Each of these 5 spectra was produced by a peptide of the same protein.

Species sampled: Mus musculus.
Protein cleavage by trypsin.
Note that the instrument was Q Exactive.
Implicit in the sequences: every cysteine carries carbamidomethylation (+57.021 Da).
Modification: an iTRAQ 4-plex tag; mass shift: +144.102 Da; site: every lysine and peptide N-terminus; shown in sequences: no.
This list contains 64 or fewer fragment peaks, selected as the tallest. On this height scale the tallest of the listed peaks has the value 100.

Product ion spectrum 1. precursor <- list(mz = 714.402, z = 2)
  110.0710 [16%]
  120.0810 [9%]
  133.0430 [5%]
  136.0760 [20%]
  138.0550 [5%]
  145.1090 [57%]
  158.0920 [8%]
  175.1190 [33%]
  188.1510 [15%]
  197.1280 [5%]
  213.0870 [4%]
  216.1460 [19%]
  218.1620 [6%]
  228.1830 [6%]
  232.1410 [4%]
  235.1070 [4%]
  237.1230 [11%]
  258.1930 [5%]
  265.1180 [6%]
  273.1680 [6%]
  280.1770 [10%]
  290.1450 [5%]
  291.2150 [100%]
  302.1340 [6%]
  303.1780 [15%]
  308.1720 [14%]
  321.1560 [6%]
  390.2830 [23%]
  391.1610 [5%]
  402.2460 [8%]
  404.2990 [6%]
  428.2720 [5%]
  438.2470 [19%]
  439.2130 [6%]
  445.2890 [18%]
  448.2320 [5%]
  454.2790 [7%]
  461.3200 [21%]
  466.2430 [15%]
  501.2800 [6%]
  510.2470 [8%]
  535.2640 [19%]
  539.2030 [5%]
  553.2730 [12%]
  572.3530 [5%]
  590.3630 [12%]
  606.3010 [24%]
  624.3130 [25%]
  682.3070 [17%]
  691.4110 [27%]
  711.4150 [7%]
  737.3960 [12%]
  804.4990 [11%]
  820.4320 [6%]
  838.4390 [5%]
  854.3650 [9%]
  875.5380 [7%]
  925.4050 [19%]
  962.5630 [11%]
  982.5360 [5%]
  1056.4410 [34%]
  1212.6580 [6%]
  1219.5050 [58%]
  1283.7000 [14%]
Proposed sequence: ASYSAITEAVK
Conf.: firm
Fragment matches:
  110.0710 [16%] (n/a)
  120.0810 [9%] (n/a)
  133.0430 [5%] (n/a)
  136.0760 [20%] (immonium Y)
  138.0550 [5%] (n/a)
  145.1090 [57%] (whole tag)
  158.0920 [8%] (n/a)
  175.1190 [33%] (n/a)
  188.1510 [15%] (a1)
  197.1280 [5%] (n/a)
  213.0870 [4%] (n/a)
  216.1460 [19%] (b1)
  218.1620 [6%] (n/a)
  228.1830 [6%] (n/a)
  232.1410 [4%] (n/a)
  235.1070 [4%] (n/a)
  237.1230 [11%] (n/a)
  258.1930 [5%] (n/a)
  265.1180 [6%] (n/a)
  273.1680 [6%] (n/a)
  280.1770 [10%] (n/a)
  290.1450 [5%] (n/a)
  291.2150 [100%] (y1)
  302.1340 [6%] (internal TEA)
  303.1780 [15%] (b2)
  308.1720 [14%] (n/a)
  321.1560 [6%] (n/a)
  390.2830 [23%] (y2)
  391.1610 [5%] (n/a)
  402.2460 [8%] (n/a)
  404.2990 [6%] (n/a)
  428.2720 [5%] (n/a)
  438.2470 [19%] (a3)
  439.2130 [6%] (n/a)
  445.2890 [18%] (n/a)
  448.2320 [5%] (b3-H2O)
  454.2790 [7%] (n/a)
  461.3200 [21%] (y3)
  466.2430 [15%] (b3)
  501.2800 [6%] (n/a)
  510.2470 [8%] (n/a)
  535.2640 [19%] (b4-H2O)
  539.2030 [5%] (n/a)
  553.2730 [12%] (b4)
  572.3530 [5%] (y4-H2O)
  590.3630 [12%] (y4)
  606.3010 [24%] (b5-H2O)
  624.3130 [25%] (b5)
  682.3070 [17%] (n/a)
  691.4110 [27%] (y5)
  711.4150 [7%] (n/a)
  737.3960 [12%] (b6)
  804.4990 [11%] (y6)
  820.4320 [6%] (b7-H2O)
  838.4390 [5%] (b7)
  854.3650 [9%] (n/a)
  875.5380 [7%] (y7)
  925.4050 [19%] (n/a)
  962.5630 [11%] (y8)
  982.5360 [5%] (n/a)
  1056.4410 [34%] (n/a)
  1212.6580 [6%] (y10)
  1219.5050 [58%] (n/a)
  1283.7000 [14%] (n/a)

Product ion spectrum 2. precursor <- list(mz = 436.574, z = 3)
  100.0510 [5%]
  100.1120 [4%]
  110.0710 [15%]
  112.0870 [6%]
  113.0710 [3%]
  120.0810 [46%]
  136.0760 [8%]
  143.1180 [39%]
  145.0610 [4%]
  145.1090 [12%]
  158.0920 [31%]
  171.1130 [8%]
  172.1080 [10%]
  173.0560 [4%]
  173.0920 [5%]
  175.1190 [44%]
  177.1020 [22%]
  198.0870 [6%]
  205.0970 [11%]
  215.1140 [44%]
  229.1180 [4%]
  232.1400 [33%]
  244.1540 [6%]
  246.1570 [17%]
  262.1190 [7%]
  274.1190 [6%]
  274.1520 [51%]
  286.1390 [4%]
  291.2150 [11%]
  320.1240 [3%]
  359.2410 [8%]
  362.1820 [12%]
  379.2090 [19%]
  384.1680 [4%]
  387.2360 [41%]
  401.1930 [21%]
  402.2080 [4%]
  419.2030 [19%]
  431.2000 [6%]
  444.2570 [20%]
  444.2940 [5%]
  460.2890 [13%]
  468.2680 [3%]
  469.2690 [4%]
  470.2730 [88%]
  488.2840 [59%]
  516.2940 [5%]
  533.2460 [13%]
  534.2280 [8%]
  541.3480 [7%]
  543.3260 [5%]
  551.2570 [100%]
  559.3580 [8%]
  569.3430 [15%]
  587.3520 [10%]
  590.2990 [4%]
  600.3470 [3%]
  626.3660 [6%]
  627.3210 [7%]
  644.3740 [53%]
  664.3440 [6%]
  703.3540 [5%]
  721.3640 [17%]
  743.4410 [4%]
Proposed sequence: ELTVGIN[Deamidated]GFGR
Conf.: firm
Fragment matches:
  100.0510 [5%] (n/a)
  100.1120 [4%] (n/a)
  110.0710 [15%] (n/a)
  112.0870 [6%] (immonium R-NH3)
  113.0710 [3%] (n/a)
  120.0810 [46%] (immonium F)
  136.0760 [8%] (n/a)
  143.1180 [39%] (internal GI-CO)
  145.0610 [4%] (internal N[Deamidated]G-CO)
  145.1090 [12%] (whole tag)
  158.0920 [31%] (y1-NH3)
  171.1130 [8%] (internal GI)
  172.1080 [10%] (n/a)
  173.0560 [4%] (internal N[Deamidated]G)
  173.0920 [5%] (n/a)
  175.1190 [44%] (y1)
  177.1020 [22%] (internal GF-CO)
  198.0870 [6%] (n/a)
  205.0970 [11%] (internal GF)
  215.1140 [44%] (y2-NH3)
  229.1180 [4%] (internal IN[Deamidated])
  232.1400 [33%] (y2)
  244.1540 [6%] (n/a)
  246.1570 [17%] (a1)
  262.1190 [7%] (internal GFG)
  274.1190 [6%] (n/a)
  274.1520 [51%] (b1)
  286.1390 [4%] (internal GIN[Deamidated])
  291.2150 [11%] (n/a)
  320.1240 [3%] (internal N[Deamidated]GF)
  359.2410 [8%] (a2)
  362.1820 [12%] (y3-NH3)
  379.2090 [19%] (y3)
  384.1680 [4%] (n/a)
  387.2360 [41%] (b2)
  401.1930 [21%] (n/a)
  402.2080 [4%] (y8-NH3^2)
  419.2030 [19%] (y4-NH3)
  431.2000 [6%] (n/a)
  444.2570 [20%] (n/a)
  444.2940 [5%] (n/a)
  460.2890 [13%] (a3)
  468.2680 [3%] (n/a)
  469.2690 [4%] (n/a)
  470.2730 [88%] (b3-H2O)
  488.2840 [59%] (b3)
  516.2940 [5%] (n/a)
  533.2460 [13%] (n/a)
  534.2280 [8%] (y5-NH3)
  541.3480 [7%] (n/a)
  543.3260 [5%] (n/a)
  551.2570 [100%] (y5)
  559.3580 [8%] (a4)
  569.3430 [15%] (b4-H2O)
  587.3520 [10%] (b4)
  590.2990 [4%] (n/a)
  600.3470 [3%] (n/a)
  626.3660 [6%] (b5-H2O)
  627.3210 [7%] (n/a)
  644.3740 [53%] (b5)
  664.3440 [6%] (y6)
  703.3540 [5%] (n/a)
  721.3640 [17%] (y7)
  743.4410 [4%] (n/a)

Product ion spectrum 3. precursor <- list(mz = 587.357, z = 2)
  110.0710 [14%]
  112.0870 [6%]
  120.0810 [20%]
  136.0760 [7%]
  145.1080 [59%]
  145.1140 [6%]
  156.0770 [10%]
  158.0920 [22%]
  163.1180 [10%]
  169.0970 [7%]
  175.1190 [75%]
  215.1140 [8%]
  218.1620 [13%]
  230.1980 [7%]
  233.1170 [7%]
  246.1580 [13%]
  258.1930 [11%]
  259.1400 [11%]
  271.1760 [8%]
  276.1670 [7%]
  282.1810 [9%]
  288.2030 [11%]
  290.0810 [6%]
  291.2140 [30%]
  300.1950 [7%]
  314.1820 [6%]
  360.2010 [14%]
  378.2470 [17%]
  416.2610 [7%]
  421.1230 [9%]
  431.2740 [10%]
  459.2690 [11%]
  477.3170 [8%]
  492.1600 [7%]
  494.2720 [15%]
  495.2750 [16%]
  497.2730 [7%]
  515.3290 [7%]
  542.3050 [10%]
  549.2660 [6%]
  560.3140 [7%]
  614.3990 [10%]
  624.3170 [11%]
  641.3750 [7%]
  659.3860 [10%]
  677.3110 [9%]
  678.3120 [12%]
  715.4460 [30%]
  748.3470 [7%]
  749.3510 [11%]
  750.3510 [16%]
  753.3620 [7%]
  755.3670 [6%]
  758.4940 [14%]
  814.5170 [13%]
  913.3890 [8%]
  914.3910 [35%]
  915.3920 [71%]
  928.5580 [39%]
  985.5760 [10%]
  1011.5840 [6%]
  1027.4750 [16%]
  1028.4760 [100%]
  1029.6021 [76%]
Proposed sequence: TNVTVVQLR
Conf.: firm
Fragment matches:
  110.0710 [14%] (n/a)
  112.0870 [6%] (immonium R-NH3)
  120.0810 [20%] (n/a)
  136.0760 [7%] (n/a)
  145.1080 [59%] (whole tag)
  145.1140 [6%] (n/a)
  156.0770 [10%] (n/a)
  158.0920 [22%] (y1-NH3)
  163.1180 [10%] (n/a)
  169.0970 [7%] (n/a)
  175.1190 [75%] (y1)
  215.1140 [8%] (n/a)
  218.1620 [13%] (a1)
  230.1980 [7%] (n/a)
  233.1170 [7%] (n/a)
  246.1580 [13%] (b1)
  258.1930 [11%] (n/a)
  259.1400 [11%] (n/a)
  271.1760 [8%] (y2-NH3)
  276.1670 [7%] (n/a)
  282.1810 [9%] (n/a)
  288.2030 [11%] (y2)
  290.0810 [6%] (n/a)
  291.2140 [30%] (n/a)
  300.1950 [7%] (n/a)
  314.1820 [6%] (n/a)
  360.2010 [14%] (b2)
  378.2470 [17%] (n/a)
  416.2610 [7%] (y3)
  421.1230 [9%] (n/a)
  431.2740 [10%] (a3)
  459.2690 [11%] (b3)
  477.3170 [8%] (n/a)
  492.1600 [7%] (n/a)
  494.2720 [15%] (n/a)
  495.2750 [16%] (n/a)
  497.2730 [7%] (n/a)
  515.3290 [7%] (y4)
  542.3050 [10%] (b4-H2O)
  549.2660 [6%] (n/a)
  560.3140 [7%] (b4)
  614.3990 [10%] (y5)
  624.3170 [11%] (n/a)
  641.3750 [7%] (b5-H2O)
  659.3860 [10%] (b5)
  677.3110 [9%] (n/a)
  678.3120 [12%] (n/a)
  715.4460 [30%] (y6)
  748.3470 [7%] (n/a)
  749.3510 [11%] (n/a)
  750.3510 [16%] (n/a)
  753.3620 [7%] (n/a)
  755.3670 [6%] (n/a)
  758.4940 [14%] (n/a)
  814.5170 [13%] (y7)
  913.3890 [8%] (n/a)
  914.3910 [35%] (n/a)
  915.3920 [71%] (n/a)
  928.5580 [39%] (y8)
  985.5760 [10%] (n/a)
  1011.5840 [6%] (n/a)
  1027.4750 [16%] (n/a)
  1028.4760 [100%] (n/a)
  1029.6021 [76%] (n/a)

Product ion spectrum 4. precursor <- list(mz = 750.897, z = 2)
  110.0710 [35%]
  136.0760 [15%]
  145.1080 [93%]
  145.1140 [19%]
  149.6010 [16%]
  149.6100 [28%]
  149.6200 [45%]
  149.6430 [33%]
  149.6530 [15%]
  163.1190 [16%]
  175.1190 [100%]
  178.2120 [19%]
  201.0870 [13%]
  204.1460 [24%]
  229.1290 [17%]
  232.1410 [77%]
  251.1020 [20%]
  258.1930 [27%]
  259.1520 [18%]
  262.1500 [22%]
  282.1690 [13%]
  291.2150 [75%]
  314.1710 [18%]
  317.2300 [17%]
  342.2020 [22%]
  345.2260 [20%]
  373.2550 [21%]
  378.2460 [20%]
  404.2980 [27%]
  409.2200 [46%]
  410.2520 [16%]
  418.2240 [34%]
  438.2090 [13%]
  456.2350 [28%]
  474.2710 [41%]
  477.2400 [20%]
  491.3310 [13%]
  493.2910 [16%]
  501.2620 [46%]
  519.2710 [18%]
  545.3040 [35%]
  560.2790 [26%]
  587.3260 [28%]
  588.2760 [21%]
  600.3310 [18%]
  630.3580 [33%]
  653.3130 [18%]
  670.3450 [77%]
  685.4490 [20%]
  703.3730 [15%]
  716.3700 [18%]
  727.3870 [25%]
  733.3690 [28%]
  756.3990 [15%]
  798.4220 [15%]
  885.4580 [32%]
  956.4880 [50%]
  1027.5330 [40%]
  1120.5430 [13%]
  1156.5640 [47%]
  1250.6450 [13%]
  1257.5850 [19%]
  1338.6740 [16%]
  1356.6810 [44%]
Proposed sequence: SIEAASAHISSGAR
Conf.: firm
Fragment matches:
  110.0710 [35%] (immonium H)
  136.0760 [15%] (n/a)
  145.1080 [93%] (whole tag)
  145.1140 [19%] (n/a)
  149.6010 [16%] (n/a)
  149.6100 [28%] (n/a)
  149.6200 [45%] (n/a)
  149.6430 [33%] (n/a)
  149.6530 [15%] (n/a)
  163.1190 [16%] (n/a)
  175.1190 [100%] (y1)
  178.2120 [19%] (n/a)
  201.0870 [13%] (n/a)
  204.1460 [24%] (a1)
  229.1290 [17%] (y2-NH3)
  232.1410 [77%] (b1)
  251.1020 [20%] (n/a)
  258.1930 [27%] (n/a)
  259.1520 [18%] (n/a)
  262.1500 [22%] (n/a)
  282.1690 [13%] (n/a)
  291.2150 [75%] (n/a)
  314.1710 [18%] (internal IEA)
  317.2300 [17%] (a2)
  342.2020 [22%] (n/a)
  345.2260 [20%] (b2)
  373.2550 [21%] (n/a)
  378.2460 [20%] (n/a)
  404.2980 [27%] (n/a)
  409.2200 [46%] (internal SAHI)
  410.2520 [16%] (n/a)
  418.2240 [34%] (n/a)
  438.2090 [13%] (n/a)
  456.2350 [28%] (b8^2)
  474.2710 [41%] (b3)
  477.2400 [20%] (y5)
  491.3310 [13%] (n/a)
  493.2910 [16%] (n/a)
  501.2620 [46%] (n/a)
  519.2710 [18%] (n/a)
  545.3040 [35%] (b4)
  560.2790 [26%] (n/a)
  587.3260 [28%] (n/a)
  588.2760 [21%] (n/a)
  600.3310 [18%] (n/a)
  630.3580 [33%] (n/a)
  653.3130 [18%] (n/a)
  670.3450 [77%] (n/a)
  685.4490 [20%] (n/a)
  703.3730 [15%] (b6)
  716.3700 [18%] (n/a)
  727.3870 [25%] (y7)
  733.3690 [28%] (n/a)
  756.3990 [15%] (b7-H2O)
  798.4220 [15%] (y8)
  885.4580 [32%] (y9)
  956.4880 [50%] (y10)
  1027.5330 [40%] (y11)
  1120.5430 [13%] (n/a)
  1156.5640 [47%] (y12)
  1250.6450 [13%] (n/a)
  1257.5850 [19%] (n/a)
  1338.6740 [16%] (n/a)
  1356.6810 [44%] (n/a)

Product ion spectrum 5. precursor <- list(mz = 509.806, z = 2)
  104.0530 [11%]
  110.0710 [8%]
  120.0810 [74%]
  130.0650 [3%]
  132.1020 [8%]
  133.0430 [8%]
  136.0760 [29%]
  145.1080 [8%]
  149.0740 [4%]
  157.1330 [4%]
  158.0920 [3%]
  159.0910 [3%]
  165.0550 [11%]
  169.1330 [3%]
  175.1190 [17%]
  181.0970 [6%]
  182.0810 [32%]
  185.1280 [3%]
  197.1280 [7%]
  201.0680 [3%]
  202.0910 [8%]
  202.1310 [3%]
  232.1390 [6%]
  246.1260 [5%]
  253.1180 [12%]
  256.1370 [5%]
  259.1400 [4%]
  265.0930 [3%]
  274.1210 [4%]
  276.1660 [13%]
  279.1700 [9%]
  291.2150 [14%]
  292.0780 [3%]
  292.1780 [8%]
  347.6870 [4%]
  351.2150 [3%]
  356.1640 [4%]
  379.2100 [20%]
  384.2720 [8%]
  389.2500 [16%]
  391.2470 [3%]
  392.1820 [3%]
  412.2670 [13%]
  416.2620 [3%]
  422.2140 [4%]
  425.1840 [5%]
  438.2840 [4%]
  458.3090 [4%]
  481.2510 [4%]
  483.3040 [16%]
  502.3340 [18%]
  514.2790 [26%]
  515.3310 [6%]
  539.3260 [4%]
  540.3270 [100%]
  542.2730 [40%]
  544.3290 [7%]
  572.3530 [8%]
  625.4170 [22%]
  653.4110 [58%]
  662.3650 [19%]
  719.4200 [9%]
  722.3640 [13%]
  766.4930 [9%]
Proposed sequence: GPLAGILAY
Conf.: firm
Fragment matches:
  104.0530 [11%] (n/a)
  110.0710 [8%] (n/a)
  120.0810 [74%] (n/a)
  130.0650 [3%] (n/a)
  132.1020 [8%] (n/a)
  133.0430 [8%] (n/a)
  136.0760 [29%] (immonium Y)
  145.1080 [8%] (whole tag)
  149.0740 [4%] (n/a)
  157.1330 [4%] (n/a)
  158.0920 [3%] (n/a)
  159.0910 [3%] (n/a)
  165.0550 [11%] (n/a)
  169.1330 [3%] (n/a)
  175.1190 [17%] (n/a)
  181.0970 [6%] (n/a)
  182.0810 [32%] (y1)
  185.1280 [3%] (n/a)
  197.1280 [7%] (n/a)
  201.0680 [3%] (n/a)
  202.0910 [8%] (n/a)
  202.1310 [3%] (b1)
  232.1390 [6%] (n/a)
  246.1260 [5%] (n/a)
  253.1180 [12%] (y2)
  256.1370 [5%] (n/a)
  259.1400 [4%] (n/a)
  265.0930 [3%] (n/a)
  274.1210 [4%] (n/a)
  276.1660 [13%] (n/a)
  279.1700 [9%] (n/a)
  291.2150 [14%] (n/a)
  292.0780 [3%] (n/a)
  292.1780 [8%] (n/a)
  347.6870 [4%] (n/a)
  351.2150 [3%] (n/a)
  356.1640 [4%] (n/a)
  379.2100 [20%] (n/a)
  384.2720 [8%] (a3)
  389.2500 [16%] (n/a)
  391.2470 [3%] (n/a)
  392.1820 [3%] (n/a)
  412.2670 [13%] (b3)
  416.2620 [3%] (n/a)
  422.2140 [4%] (n/a)
  425.1840 [5%] (n/a)
  438.2840 [4%] (n/a)
  458.3090 [4%] (n/a)
  481.2510 [4%] (n/a)
  483.3040 [16%] (b4)
  502.3340 [18%] (n/a)
  514.2790 [26%] (n/a)
  515.3310 [6%] (n/a)
  539.3260 [4%] (n/a)
  540.3270 [100%] (b5)
  542.2730 [40%] (n/a)
  544.3290 [7%] (n/a)
  572.3530 [8%] (n/a)
  625.4170 [22%] (a6)
  653.4110 [58%] (b6)
  662.3650 [19%] (n/a)
  719.4200 [9%] (n/a)
  722.3640 [13%] (n/a)
  766.4930 [9%] (b7)

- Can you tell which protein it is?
  Glyceraldehyde-3-phosphate dehydrogenase, testis-specific (Gapdhs, Q64467).

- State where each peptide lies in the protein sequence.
  TNVTVVQLR (9-17), ELTVGINGFGR (107-117), SIEAASAHISSGAR (207-220), ASYSAITEAVK (357-367), GPLAGILAY (372-380).

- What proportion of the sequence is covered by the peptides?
  They account for 54 of the protein's 440 residues (12%).